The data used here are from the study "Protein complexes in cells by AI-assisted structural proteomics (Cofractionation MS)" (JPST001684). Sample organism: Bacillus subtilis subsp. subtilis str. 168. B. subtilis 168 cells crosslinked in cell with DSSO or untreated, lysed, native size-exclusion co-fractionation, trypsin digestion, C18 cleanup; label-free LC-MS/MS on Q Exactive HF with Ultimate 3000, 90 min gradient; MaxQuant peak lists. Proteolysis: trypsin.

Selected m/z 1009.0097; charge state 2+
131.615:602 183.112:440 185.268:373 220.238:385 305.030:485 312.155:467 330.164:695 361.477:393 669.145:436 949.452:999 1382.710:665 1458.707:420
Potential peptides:
- LSELQAANQIAATNAAQM(ox)R | 60%
Interpreted peaks: 949.452 [y9], 330.164 [b3], 1382.710 [y14-CH4SO], 312.155 [b3-H2O], 183.112 [b2-H2O]